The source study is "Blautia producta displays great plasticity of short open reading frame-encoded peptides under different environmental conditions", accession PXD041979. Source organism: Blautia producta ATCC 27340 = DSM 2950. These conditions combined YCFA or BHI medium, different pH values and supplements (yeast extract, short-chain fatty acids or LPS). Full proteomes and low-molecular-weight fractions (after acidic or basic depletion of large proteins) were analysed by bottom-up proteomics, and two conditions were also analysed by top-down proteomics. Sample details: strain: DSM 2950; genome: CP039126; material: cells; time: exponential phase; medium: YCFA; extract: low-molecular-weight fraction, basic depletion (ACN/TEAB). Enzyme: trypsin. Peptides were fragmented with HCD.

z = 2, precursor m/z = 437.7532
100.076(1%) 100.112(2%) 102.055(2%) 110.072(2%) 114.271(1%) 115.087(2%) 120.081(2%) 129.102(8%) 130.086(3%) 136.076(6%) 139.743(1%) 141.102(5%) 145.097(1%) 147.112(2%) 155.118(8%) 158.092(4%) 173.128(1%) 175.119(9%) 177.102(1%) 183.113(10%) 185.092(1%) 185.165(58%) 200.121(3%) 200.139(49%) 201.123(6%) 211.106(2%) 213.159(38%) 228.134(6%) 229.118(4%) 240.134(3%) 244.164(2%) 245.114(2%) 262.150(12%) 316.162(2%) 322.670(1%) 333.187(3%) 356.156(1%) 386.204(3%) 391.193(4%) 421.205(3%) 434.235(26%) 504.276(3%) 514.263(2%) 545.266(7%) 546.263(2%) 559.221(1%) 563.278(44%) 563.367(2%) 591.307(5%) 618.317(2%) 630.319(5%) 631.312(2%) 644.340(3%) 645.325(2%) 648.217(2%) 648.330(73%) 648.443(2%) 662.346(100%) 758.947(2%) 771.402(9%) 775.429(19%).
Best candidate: VLVETSAR 99%
Molecular formula: C37H67N11O13
Theoretical neutral mass: 873.4920 Da
Explained intensity: 56%
Bond coverage: 6 of 7
Protein: Phosphate propanoyltransferase (GXM18_13190, A0ABX6JC79)
Position in protein: 3-10
Protein's organism: Blautia producta
Measured neutral mass: 873.492 Da
Annotated peaks:
102.055,imm. E
158.092,y1-NH3
175.119,y1
185.165,a2
201.123,int. VE-CO
211.106,int. VE-H2O
213.159,b2
229.118,int. VE
316.162,y3-NH3
322.670,y6-H2O^2
333.187,y3
434.235,y4
545.266,y5-H2O
563.278,y5
644.340,y6-H2O
645.325,y6-NH3
662.346,y6
775.429,y7
Likely interfering peptide: NIGSIESR (2+), giving b2 228.134, y2 262.150, y3 391.193, y4 504.276, y5 591.307, y6 648.330